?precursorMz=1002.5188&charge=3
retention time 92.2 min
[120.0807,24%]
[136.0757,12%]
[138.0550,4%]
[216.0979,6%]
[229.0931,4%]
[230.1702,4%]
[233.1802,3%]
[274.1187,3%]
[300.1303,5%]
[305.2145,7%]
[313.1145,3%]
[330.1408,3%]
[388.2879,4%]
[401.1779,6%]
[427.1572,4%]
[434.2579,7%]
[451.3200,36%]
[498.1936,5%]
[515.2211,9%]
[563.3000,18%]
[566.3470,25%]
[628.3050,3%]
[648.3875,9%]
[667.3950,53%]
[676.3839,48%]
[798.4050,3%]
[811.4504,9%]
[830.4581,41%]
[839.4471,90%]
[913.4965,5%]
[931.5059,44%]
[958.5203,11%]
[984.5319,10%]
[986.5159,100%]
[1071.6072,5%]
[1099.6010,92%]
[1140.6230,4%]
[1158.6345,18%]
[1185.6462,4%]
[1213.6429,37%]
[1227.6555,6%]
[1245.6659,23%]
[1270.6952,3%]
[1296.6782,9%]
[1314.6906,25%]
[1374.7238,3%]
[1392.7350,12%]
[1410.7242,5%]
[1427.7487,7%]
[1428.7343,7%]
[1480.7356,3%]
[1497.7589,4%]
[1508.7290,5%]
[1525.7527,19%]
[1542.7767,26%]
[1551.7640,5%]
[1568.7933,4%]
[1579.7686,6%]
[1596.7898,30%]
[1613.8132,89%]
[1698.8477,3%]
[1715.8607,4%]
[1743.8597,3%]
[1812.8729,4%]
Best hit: [+304.2071]-EEIYFLNTNNAFSGVATYTDK[+304.2071] (confident)
PTMs: a TMTpro tag on the N-terminus and a TMTpro tag on K21; Intensity explained: 91%; Cleavages seen: 18 of 20; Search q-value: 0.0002; From protein: Cartilage acidic protein 1 (Crtac1, A0A096MJG4); Position in protein: 129-149
Fragment assignments:
986.5159,b_5
1099.6010,b_6
839.4471,b_4
1613.8132,b_11
667.3950,y_3
676.3839,b_3
931.5059,y_5
830.4581,y_4
1213.6429,b_7
451.3200,y_1
1596.7898,b_11-NH3
1542.7767,b_10
566.3470,y_2
1314.6906,b_8
120.0807,imm F
1245.6659,y_9
1525.7527,b_10-NH3
563.3000,b_2
1158.6345,y_8
1392.7350,y_10
136.0757,imm Y
958.5203,a_5
984.5319,y_6-H2O
811.4504,a_4
1296.6782,b_8-H2O
648.3875,a_3
434.2579,b_1
1428.7343,b_9
305.2145,intact tag
216.0979,internal-NT
1227.6555,y_9-H2O
401.1779,internal-TNNA
1071.6072,a_6
300.1303,internal-NNA
913.4965,y_5-H2O
1410.7242,b_9-H2O
1185.6462,a_7
229.0931,internal-NN
1140.6230,y_8-H2O
330.1408,internal-NTN
1743.8597,b_12-NH3
1374.7238,y_10-H2O

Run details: Source organism: Rattus norvegicus. Sample details: material: hippocampus; time: aged (70 weeks old at start); tmt mix: ethanol gavage and water gavage rats; fraction: 4. The sample was digested using trypsin. MS used: Q Exactive HF.